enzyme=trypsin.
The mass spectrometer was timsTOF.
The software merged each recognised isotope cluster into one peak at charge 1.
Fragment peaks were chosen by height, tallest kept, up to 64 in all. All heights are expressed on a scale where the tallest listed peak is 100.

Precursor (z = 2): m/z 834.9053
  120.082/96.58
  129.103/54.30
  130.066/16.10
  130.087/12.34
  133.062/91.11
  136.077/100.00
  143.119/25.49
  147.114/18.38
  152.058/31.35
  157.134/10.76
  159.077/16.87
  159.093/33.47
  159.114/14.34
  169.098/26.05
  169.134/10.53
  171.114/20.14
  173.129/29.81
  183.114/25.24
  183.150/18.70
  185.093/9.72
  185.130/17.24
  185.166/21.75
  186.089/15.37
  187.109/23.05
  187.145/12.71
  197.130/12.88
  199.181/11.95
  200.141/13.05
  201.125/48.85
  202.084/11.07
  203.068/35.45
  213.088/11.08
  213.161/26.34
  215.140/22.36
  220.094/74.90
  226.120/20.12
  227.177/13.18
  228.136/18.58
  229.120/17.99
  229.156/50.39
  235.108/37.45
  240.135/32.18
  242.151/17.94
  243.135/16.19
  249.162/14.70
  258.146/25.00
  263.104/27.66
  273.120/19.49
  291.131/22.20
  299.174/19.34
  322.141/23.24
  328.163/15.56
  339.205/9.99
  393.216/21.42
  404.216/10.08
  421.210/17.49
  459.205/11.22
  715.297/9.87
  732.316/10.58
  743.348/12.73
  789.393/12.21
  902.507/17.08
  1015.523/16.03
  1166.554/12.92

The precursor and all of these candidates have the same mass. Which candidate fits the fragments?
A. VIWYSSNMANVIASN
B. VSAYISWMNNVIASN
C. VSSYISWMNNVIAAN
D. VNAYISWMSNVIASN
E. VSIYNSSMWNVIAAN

The answer is VSAYISWMNNVIASN, option B. Matching the b and y ions to the spectrum gives 5 for A, 7 for B, 2 for C, 4 for D and 2 for E.

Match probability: 99%
Ion assignments: [(133.06, "y1"), (136.08, "immonium Y"), (159.09, "immonium W"), (159.11, "a2"), (169.10, "b2-H2O"), (187.11, "b2"), (202.08, "y2-H2O"), (203.07, "y2-NH3"), (220.09, "y2"), (240.14, "b3-H2O"), (258.15, "b3"), (273.12, "y3-H2O"), (291.13, "y3"), (322.14, "internal SAY"), (328.16, "internal NNV"), (393.22, "a4"), (404.22, "y4"), (421.21, "b4"), (459.21, "internal MNNV"), (789.39, "b7-H2O")]